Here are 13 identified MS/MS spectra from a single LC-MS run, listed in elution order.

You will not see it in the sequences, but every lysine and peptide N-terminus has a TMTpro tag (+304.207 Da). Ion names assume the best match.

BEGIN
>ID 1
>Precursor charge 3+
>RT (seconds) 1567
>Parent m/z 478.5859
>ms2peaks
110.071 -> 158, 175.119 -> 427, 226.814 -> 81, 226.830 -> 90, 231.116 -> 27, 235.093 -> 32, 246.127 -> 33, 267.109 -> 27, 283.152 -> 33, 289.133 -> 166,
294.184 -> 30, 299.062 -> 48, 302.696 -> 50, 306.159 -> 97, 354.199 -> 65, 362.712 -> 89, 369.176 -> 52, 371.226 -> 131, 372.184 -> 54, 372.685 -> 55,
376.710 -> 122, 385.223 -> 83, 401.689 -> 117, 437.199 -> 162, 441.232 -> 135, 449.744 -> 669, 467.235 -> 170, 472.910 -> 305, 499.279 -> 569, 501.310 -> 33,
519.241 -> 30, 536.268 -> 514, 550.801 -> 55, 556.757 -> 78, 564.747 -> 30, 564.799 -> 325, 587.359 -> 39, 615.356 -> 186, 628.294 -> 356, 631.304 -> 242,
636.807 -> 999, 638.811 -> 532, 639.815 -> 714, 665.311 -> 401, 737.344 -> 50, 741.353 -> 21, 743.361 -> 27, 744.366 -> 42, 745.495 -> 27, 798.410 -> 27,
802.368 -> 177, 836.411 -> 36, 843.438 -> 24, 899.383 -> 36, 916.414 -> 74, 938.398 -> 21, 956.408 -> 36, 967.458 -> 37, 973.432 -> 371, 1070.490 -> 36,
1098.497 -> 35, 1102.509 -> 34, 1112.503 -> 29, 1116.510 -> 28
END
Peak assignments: {"175.12": "y1", "306.16": "y2", "437.20": "y3", "536.27": "y4", "665.31": "y5", "802.37": "y6", "401.69": "y6 2+", "916.41": "y7", "973.43": "y8", "385.22": "b4 2+", "449.74": "b5 2+", "499.28": "b6 2+", "564.80": "b7 2+", "289.13": "y2-NH3", "519.24": "y4-NH3", "899.38": "y7-NH3", "956.41": "y8-NH3", "501.31": "b2-NH3", "615.36": "b3-NH3", "376.71": "b4-NH3 2+", "441.23": "b5-NH3 2+", "472.91": "prec-NH3 3+", "231.12": "int VM", "267.11": "int HE", "110.07": "imm(H)"}
Hits:
1. RGNHEVMMR, probability 0.99

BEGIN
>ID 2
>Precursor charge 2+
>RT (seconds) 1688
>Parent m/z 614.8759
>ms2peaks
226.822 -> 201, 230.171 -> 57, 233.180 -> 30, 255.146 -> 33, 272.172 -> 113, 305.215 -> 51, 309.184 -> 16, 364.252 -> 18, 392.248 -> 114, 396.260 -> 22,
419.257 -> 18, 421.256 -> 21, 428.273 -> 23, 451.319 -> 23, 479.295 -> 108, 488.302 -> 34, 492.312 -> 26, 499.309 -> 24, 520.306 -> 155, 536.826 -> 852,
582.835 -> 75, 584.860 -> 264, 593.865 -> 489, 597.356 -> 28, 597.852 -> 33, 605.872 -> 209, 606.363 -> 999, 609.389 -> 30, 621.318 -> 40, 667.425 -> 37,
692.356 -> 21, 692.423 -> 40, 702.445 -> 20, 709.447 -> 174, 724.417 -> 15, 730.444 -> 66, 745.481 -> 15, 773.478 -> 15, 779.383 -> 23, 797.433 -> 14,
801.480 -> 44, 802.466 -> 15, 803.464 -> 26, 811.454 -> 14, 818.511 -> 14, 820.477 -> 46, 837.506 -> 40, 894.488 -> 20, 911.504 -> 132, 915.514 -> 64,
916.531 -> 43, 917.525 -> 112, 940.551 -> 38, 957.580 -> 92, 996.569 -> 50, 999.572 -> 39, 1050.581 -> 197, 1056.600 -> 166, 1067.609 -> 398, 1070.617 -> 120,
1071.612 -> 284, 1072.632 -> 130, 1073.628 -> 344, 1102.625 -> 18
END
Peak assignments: {"272.17": "y2", "428.27": "y3", "499.31": "y4", "709.45": "y6", "837.51": "y7", "419.26": "y7 2+", "392.25": "b1", "520.31": "b2", "730.44": "b4", "801.48": "b5", "957.58": "b6", "479.30": "b6 2+", "255.15": "y2-NH3", "692.42": "y6-NH3", "820.48": "y7-NH3", "940.55": "b6-NH3", "364.25": "a1", "492.31": "a2", "702.45": "a4", "605.87": "prec-H2O 2+", "606.36": "prec-NH3 2+", "305.22": "tag ion"}
Hits:
1. SQPIARPR, probability 0.99

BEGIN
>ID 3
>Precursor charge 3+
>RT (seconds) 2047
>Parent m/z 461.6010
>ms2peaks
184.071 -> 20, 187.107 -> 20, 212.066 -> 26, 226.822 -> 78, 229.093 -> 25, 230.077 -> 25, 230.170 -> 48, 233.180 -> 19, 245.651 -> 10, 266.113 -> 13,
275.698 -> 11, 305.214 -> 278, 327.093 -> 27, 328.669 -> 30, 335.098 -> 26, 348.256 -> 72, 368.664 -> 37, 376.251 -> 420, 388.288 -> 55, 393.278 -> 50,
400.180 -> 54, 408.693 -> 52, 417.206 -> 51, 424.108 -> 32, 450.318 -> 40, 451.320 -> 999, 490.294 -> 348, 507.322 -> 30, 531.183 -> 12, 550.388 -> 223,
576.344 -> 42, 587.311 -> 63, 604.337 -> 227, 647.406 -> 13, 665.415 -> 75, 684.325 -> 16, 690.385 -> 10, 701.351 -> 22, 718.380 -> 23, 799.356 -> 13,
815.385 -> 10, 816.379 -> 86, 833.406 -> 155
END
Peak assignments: {"451.32": "y1", "550.39": "y2", "275.70": "y2 2+", "665.42": "y3", "376.25": "b1", "490.29": "b2", "604.34": "b3", "718.38": "b4", "833.41": "b5", "647.41": "y3-H2O", "587.31": "b3-NH3", "701.35": "b4-NH3", "816.38": "b5-NH3", "348.26": "a1", "576.34": "a3", "690.39": "a4", "229.09": "int NN", "230.08": "int ND", "305.21": "tag ion"}
Hits:
1. ANNNDVK, probability 0.99

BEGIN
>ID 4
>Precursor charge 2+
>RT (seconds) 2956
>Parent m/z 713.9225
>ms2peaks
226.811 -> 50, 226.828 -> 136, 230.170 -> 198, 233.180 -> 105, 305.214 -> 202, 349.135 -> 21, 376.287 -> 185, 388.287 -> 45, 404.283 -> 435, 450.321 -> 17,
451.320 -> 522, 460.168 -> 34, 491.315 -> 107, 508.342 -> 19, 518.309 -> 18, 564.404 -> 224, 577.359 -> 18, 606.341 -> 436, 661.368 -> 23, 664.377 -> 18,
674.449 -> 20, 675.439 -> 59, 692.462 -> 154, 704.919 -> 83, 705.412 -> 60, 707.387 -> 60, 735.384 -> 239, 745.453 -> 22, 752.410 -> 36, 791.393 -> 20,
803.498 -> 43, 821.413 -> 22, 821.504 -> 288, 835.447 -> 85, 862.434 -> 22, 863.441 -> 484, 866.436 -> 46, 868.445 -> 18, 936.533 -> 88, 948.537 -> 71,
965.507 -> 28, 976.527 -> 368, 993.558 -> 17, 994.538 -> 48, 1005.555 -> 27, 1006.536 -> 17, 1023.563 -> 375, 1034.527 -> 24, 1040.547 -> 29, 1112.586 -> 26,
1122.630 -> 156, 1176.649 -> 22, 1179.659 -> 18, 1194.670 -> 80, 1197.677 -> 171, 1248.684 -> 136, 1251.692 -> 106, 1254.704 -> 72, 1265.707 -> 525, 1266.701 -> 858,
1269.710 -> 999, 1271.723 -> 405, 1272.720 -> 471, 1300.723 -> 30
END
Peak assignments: {"451.32": "y1", "564.40": "y2", "692.46": "y3", "821.50": "y4", "936.53": "y5", "1023.56": "y6", "404.28": "b1", "491.32": "b2", "606.34": "b3", "735.38": "b4", "863.44": "b5", "976.53": "b6", "674.45": "y3-H2O", "675.44": "y3-NH3", "803.50": "y4-H2O", "1005.56": "y6-H2O", "1006.54": "y6-NH3", "376.29": "a1", "707.39": "a4", "835.45": "a5", "948.54": "a6", "704.92": "prec-H2O 2+", "705.41": "prec-NH3 2+", "460.17": "int SDEQ", "305.21": "tag ion"}
Hits:
1. VSDEQLK, probability 0.99

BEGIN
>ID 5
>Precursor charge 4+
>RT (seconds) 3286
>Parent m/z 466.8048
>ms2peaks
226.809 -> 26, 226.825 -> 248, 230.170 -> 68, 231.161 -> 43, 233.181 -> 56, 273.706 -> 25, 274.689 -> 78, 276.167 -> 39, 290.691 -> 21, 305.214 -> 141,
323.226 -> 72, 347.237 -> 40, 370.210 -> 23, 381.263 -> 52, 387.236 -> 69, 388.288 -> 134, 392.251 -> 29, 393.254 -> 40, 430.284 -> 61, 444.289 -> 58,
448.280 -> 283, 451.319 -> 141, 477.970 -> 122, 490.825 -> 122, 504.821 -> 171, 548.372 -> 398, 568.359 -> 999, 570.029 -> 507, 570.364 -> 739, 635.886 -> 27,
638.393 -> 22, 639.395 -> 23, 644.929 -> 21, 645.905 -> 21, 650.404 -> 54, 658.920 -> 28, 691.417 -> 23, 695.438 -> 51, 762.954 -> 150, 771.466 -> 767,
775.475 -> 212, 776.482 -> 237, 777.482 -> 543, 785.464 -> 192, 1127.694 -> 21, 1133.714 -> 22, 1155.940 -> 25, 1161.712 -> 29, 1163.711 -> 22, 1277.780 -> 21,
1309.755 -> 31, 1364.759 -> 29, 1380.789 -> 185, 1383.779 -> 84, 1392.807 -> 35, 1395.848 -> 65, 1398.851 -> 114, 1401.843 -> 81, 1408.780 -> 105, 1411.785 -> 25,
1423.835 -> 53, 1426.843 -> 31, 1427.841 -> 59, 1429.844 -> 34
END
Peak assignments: {"451.32": "y1", "548.37": "y2", "274.69": "y2 2+", "695.44": "y3", "645.91": "y5 2+", "231.16": "b1 2+", "658.92": "b5 2+", "650.40": "b5-NH3 2+", "305.21": "tag ion"}
Hits:
1. RIYKFPK, probability 0.90

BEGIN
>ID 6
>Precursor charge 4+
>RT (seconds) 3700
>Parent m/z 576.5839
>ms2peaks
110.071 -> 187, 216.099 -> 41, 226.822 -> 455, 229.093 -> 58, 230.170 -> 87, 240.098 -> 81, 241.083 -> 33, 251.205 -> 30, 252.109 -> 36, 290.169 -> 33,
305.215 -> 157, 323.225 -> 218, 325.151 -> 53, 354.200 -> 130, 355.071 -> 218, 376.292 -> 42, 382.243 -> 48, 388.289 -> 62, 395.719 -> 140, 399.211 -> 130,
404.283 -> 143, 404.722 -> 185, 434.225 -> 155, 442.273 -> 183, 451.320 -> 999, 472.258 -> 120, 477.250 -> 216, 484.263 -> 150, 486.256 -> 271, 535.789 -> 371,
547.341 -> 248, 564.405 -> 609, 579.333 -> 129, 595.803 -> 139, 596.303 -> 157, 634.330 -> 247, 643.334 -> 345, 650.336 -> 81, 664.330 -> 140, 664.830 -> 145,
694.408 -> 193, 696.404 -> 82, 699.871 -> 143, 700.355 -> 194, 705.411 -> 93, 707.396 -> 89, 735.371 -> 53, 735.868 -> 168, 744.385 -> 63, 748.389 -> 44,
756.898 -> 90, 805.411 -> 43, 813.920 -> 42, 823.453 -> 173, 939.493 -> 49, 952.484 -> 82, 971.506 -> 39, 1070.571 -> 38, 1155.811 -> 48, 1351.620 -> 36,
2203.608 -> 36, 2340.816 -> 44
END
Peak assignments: {"451.32": "y1", "564.41": "y2", "442.27": "b1", "579.33": "b2", "290.17": "b2 2+", "707.40": "b3", "354.20": "b3 2+", "404.72": "b4 2+", "971.51": "b5", "486.26": "b5 2+", "1070.57": "b6", "535.79": "b6 2+", "643.33": "b8 2+", "699.87": "b9 2+", "756.90": "b10 2+", "813.92": "b11 2+", "395.72": "b4-H2O 2+", "477.25": "b5-H2O 2+", "634.33": "b8-H2O 2+", "748.39": "b10-NH3 2+", "805.41": "b11-NH3 2+", "216.10": "int TN", "229.09": "int NN", "110.07": "imm(H)", "305.22": "tag ion"}
Hits:
1. HHQTYVTNLNNLIK, probability 0.99

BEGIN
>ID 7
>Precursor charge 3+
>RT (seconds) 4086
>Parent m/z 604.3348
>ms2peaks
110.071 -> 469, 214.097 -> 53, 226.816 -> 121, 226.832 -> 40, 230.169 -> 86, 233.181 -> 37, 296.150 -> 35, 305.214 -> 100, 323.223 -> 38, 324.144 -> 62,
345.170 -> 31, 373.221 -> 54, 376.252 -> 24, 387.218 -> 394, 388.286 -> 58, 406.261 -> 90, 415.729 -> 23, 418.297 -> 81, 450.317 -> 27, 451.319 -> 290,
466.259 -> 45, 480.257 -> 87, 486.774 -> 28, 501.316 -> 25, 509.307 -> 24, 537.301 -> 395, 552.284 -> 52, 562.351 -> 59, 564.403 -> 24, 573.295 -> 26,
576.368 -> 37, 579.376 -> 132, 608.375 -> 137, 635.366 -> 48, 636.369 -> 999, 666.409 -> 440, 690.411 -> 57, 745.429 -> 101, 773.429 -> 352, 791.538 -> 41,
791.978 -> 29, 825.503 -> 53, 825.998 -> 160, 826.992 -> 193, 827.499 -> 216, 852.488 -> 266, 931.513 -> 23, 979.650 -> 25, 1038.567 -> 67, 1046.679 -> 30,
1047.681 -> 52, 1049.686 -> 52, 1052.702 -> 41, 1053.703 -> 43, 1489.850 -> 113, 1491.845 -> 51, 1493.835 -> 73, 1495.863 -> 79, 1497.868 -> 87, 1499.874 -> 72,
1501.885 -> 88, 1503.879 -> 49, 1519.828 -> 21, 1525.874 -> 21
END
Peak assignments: {"451.32": "y1", "579.38": "y2", "666.41": "y3", "852.49": "y4", "1038.57": "y5", "406.26": "b1", "537.30": "b2", "636.37": "b3", "773.43": "b4", "387.22": "b4 2+", "480.26": "b5 2+", "573.30": "b6 2+", "562.35": "y2-NH3", "509.31": "a2", "608.38": "a3", "745.43": "a4", "296.15": "int HW-CO", "324.14": "int HW", "110.07": "imm(H)", "305.21": "tag ion"}
Hits:
1. TMVHWWSQK, probability 0.99

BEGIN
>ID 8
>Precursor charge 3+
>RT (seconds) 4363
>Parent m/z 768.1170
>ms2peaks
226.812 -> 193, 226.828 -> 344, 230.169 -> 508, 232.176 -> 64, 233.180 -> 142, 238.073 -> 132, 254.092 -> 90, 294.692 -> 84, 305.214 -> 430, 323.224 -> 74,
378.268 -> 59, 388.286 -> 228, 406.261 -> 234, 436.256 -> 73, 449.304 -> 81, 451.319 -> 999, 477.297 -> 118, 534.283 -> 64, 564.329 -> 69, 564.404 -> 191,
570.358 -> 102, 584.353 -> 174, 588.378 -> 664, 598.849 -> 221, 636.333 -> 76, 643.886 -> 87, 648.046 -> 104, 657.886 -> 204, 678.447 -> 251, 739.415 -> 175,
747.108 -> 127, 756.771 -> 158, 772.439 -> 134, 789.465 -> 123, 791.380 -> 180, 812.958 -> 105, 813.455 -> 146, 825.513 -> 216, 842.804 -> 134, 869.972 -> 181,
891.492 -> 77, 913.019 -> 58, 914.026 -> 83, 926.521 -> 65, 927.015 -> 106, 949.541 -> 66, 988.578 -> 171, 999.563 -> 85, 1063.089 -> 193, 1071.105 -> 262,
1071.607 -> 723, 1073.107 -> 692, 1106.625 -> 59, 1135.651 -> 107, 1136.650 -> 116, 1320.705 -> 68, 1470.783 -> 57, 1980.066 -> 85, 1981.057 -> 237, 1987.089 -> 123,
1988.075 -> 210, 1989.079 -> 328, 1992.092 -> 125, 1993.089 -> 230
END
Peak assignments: {"451.32": "y1", "564.40": "y2", "678.45": "y3", "825.51": "y4", "988.58": "y5", "1135.65": "y6", "406.26": "b1", "477.30": "b2", "564.33": "b3", "584.35": "b6 2+", "657.89": "b7 2+", "739.42": "b8 2+", "812.96": "b9 2+", "869.97": "b10 2+", "926.52": "b11 2+", "378.27": "a1", "449.30": "a2", "305.21": "tag ion", "813.46": "b9 2+ 13C", "927.02": "b11 2+ 13C", "1136.65": "y6 13C"}
Hits:
1. TASNGKFYFNLK, probability 0.99

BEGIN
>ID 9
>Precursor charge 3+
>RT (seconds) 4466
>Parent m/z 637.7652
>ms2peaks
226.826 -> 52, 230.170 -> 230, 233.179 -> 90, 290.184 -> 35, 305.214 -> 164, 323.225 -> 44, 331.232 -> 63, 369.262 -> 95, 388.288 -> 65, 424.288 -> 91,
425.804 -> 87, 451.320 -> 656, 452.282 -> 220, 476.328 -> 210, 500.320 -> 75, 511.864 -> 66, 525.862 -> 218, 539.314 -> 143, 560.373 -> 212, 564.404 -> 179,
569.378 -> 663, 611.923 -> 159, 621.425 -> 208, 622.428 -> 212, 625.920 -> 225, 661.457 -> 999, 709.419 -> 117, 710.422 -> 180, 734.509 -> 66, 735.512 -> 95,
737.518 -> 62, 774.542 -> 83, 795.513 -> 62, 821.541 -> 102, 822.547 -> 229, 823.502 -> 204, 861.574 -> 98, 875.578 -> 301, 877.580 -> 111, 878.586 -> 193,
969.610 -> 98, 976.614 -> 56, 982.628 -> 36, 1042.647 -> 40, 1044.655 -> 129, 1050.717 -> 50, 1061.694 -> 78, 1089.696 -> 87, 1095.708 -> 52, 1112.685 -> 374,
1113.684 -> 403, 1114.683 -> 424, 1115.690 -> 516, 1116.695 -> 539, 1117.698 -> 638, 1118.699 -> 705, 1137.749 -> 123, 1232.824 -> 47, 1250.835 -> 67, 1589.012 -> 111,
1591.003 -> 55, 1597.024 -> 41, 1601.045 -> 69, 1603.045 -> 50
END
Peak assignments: {"451.32": "y1", "564.40": "y2", "661.46": "y3", "331.23": "y3 2+", "774.54": "y4", "861.57": "y5", "1061.69": "y7", "737.52": "b1", "369.26": "b1 2+", "425.80": "b2 2+", "476.33": "b3 2+", "1050.72": "b4", "525.86": "b4 2+", "1137.75": "b5", "569.38": "b5 2+", "1250.84": "b6", "625.92": "b6 2+", "1044.66": "y7-NH3", "560.37": "b5-H2O 2+", "1232.82": "b6-H2O", "305.21": "tag ion"}
Hits:
1. KITVSIPLK, probability 0.99

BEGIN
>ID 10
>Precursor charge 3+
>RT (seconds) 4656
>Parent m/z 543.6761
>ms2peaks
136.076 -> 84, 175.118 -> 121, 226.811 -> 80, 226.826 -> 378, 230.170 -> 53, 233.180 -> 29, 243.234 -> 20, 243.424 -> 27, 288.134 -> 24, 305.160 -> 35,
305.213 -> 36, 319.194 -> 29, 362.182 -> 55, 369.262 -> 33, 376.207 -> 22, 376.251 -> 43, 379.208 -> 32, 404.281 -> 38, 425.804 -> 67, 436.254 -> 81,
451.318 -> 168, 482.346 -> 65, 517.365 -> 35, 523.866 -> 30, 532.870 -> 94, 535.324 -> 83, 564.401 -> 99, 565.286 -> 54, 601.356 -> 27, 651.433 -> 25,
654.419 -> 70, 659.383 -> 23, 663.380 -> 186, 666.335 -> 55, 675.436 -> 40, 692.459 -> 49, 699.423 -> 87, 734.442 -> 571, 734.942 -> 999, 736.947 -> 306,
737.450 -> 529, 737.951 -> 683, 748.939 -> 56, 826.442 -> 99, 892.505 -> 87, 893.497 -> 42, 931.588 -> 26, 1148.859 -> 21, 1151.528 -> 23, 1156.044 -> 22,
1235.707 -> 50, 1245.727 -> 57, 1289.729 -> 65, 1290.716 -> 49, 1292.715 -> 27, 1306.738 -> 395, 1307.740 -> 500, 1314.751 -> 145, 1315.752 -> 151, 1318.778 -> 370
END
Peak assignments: {"175.12": "y1", "379.21": "y3", "565.29": "y4", "666.34": "y5", "892.51": "y7", "369.26": "b1 2+", "425.80": "b2 2+", "482.35": "b3 2+", "532.87": "b4 2+", "654.42": "b6 2+", "305.16": "y2-NH3", "362.18": "y3-NH3", "523.87": "b4-H2O 2+", "305.21": "tag ion"}
Hits:
1. KLLTWGFR, probability 0.90

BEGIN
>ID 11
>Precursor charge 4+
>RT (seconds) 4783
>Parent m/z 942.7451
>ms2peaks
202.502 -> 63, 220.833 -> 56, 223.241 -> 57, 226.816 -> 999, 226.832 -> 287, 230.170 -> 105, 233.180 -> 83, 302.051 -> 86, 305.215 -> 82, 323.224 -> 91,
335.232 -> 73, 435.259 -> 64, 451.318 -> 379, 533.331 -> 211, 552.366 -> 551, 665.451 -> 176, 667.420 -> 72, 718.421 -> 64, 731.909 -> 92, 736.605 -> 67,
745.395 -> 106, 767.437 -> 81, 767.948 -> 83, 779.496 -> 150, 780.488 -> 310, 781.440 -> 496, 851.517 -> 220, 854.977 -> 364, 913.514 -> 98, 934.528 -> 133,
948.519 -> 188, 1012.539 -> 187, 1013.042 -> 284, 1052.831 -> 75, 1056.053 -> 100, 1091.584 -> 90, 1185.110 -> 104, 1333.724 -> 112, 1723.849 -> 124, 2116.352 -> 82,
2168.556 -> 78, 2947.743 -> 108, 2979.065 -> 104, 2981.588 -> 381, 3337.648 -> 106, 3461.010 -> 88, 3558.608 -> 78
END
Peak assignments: {"451.32": "y1", "552.37": "y2", "665.45": "y3", "851.52": "y5", "533.33": "b5 2+", "731.91": "b9 2+", "781.44": "b10 2+", "854.98": "b11 2+", "1012.54": "b13 2+", "1056.05": "b14 2+", "305.22": "tag ion", "1013.04": "b13 2+ 13C"}
Hits:
1. AAGEKPENGVFWESAGEGEYTVADITK, probability 0.90

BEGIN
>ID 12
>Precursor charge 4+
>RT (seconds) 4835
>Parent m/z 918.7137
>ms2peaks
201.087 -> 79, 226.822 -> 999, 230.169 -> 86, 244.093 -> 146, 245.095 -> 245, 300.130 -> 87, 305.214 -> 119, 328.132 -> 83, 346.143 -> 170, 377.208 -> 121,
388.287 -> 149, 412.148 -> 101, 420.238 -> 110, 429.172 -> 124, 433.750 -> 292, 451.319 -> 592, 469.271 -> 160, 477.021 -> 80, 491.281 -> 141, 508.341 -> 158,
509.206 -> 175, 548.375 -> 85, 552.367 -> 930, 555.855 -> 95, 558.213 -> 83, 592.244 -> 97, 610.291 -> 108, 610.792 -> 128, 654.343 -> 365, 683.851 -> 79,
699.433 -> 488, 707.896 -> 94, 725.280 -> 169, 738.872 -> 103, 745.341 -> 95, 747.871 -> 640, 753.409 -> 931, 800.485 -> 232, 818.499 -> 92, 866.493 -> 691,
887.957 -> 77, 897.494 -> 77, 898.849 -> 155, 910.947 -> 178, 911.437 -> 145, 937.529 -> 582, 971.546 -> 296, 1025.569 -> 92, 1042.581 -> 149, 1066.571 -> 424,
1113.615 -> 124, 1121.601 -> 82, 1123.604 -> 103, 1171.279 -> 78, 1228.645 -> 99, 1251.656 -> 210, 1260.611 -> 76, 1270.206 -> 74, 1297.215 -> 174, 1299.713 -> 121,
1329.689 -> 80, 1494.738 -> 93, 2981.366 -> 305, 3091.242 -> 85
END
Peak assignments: {"451.32": "y1", "552.37": "y2", "699.43": "y3", "800.49": "y4", "971.55": "y6", "1042.58": "y7", "1113.62": "y8", "1228.65": "y9", "1329.69": "y10", "420.24": "b1", "491.28": "b2", "654.34": "b3", "753.41": "b4", "866.49": "b5", "937.53": "b6", "1066.57": "b7", "1123.60": "b8", "1251.66": "b9", "1494.74": "b11", "897.49": "y5-NH3", "1025.57": "y7-NH3", "910.95": "y14-NH3 2+", "201.09": "int AE", "244.09": "int NE", "245.10": "int PM(+15.99)", "300.13": "int GQN", "328.13": "int PM(+15.99)T-H2O", "346.14": "int PM(+15.99)T", "429.17": "int EGQN", "509.21": "int PM(+15.99)TY", "725.28": "int PM(+15.99)TYTD", "305.21": "tag ion"}
Hits:
1. DAYVLAEGQNELQVPM(+15.99)TYTDAAGNTFTK, probability 0.99

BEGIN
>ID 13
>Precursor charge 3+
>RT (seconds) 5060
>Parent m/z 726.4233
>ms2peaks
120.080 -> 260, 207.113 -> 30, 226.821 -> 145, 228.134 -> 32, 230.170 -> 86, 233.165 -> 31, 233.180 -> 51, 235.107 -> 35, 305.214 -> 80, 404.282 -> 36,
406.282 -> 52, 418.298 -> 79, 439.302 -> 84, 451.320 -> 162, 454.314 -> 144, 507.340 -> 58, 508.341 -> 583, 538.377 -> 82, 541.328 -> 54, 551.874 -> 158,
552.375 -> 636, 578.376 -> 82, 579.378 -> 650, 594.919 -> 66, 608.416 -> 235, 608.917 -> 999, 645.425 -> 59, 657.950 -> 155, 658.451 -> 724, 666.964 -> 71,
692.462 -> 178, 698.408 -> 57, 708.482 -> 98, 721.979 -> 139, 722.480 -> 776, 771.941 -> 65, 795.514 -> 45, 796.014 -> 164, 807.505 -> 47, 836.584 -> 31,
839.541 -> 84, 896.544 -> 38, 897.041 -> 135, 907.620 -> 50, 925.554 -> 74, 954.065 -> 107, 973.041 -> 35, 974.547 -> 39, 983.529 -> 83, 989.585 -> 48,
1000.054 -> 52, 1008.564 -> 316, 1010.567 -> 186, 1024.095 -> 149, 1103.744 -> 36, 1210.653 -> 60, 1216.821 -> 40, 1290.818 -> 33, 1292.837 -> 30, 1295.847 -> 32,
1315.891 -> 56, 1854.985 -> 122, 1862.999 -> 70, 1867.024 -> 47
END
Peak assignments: {"983.53": "y9", "1210.65": "y11", "541.33": "b4 2+", "698.41": "b8 2+", "771.94": "b9 2+", "120.08": "imm(F)", "305.21": "tag ion"}
Hits:
1. TKENLGSGFISLFR, probability 0.90

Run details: Digestion: trypsin. Instrument for these spectra: Orbitrap Fusion Lumos.